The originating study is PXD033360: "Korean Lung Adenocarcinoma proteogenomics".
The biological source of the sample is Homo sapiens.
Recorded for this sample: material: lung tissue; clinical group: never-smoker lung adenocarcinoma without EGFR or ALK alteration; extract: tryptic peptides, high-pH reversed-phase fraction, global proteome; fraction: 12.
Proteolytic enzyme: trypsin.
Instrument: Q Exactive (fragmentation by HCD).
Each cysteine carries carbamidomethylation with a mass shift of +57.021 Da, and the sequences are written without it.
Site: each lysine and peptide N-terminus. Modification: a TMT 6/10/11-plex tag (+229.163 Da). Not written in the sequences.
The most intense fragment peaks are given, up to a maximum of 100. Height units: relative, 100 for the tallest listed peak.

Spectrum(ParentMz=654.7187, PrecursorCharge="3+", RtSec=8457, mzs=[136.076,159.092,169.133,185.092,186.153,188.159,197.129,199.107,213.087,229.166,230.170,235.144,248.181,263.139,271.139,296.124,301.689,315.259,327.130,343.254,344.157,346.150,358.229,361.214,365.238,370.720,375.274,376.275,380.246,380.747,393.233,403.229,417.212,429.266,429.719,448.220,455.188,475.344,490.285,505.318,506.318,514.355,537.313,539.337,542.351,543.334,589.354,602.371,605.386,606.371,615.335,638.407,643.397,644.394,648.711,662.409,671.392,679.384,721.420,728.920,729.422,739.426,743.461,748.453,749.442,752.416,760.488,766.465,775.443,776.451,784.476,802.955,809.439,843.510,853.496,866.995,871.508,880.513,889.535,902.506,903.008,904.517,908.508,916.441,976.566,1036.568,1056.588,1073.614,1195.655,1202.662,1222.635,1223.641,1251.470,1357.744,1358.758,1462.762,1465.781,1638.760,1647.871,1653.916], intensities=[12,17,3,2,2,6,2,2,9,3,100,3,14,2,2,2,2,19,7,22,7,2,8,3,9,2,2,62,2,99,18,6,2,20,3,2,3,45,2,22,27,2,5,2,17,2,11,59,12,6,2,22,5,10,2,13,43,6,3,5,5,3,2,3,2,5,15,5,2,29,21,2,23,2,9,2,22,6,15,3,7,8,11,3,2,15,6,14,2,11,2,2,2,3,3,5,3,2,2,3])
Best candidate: IYVGNLPTDVREK
Assignment confidence: near certain, 99%
Modified residues: only the fixed ones | Monoisotopic mass: 1961.1352 Da | Error: -0.5 ppm | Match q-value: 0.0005 | Protein match: Serine/arginine-rich splicing factor 9 (SRSF9, Q13242)
What each peak is: 136.076 -> immonium Y | 199.107 -> int PT | 230.170 -> whole tag | 235.144 -> int YV-CO | 263.139 -> int YV | 271.139 -> int VGN | 315.259 -> a1 | 343.254 -> b1 | 376.275 -> y1 | 380.747 -> y4^2+ | 505.318 -> y2 | 506.318 -> b2 | 537.313 -> y7^2+ | 605.386 -> b3 | 644.394 -> b4-H2O | 648.711 -> prec-H2O^3+ | 662.409 -> b4 | 679.384 -> y10^2+ | 728.920 -> y11^2+ | 729.422 -> b11^2+ | 743.461 -> y4-NH3 | 748.453 -> a5 | 760.488 -> y4 | 776.451 -> b5 | 889.535 -> b6 | 976.566 -> y6 | 1056.588 -> y7-NH3 | 1073.614 -> y7 | 1202.662 -> b9
Probably co-isolated: QAIELSPDNQYVK, 3+, precursor 655.03. Ions: 429.266 -> b2 | 475.344 -> y2 | 542.351 -> b3 | 638.407 -> y3 | 671.392 -> b4 | 766.465 -> y4 | 784.476 -> b5 | 871.508 -> b6 | 880.513 -> y5